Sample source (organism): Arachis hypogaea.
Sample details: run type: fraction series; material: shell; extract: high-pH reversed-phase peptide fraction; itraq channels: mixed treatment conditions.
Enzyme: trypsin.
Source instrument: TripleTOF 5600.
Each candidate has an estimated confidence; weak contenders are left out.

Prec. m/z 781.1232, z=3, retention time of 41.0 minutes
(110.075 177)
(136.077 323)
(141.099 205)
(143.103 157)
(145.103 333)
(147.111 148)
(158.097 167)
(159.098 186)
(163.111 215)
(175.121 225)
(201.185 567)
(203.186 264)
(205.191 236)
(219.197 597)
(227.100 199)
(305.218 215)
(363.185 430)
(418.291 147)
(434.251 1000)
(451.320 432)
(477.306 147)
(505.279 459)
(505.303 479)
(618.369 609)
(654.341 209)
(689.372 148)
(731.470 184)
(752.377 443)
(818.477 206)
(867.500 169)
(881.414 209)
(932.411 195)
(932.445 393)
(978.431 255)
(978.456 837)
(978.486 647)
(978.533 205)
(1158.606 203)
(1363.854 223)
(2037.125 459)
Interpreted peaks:
175.121: y1
363.185: y3
434.251: b1
477.306: a2
618.369: b3
731.470: b4
752.377: y6
818.477: b5
881.414: y7
978.486: y8
1363.854: b7
Hits:
1) (itraq8)-EAIISLK(itraq8)PELFEGMR, 0.99
Modified residues: an iTRAQ 8-plex tag on the N-terminus and an iTRAQ 8-plex tag on K7 | Chemical formula: C92[13C]14H177N25[15N]2O29S | Precursor mass error: +6.0 ppm | Intensity explained: 34% | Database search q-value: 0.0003 | From protein: Mitochondrial import receptor subunit TOM40-1 (Ahy_B03g062440, A0A444ZU48) | Location: 32-46 | Species: Arachis hypogaea | Observed mass: 2340.348 Da | Order not shown by the fragments: A2-I3, L6-K7, L10-E12, G13-M14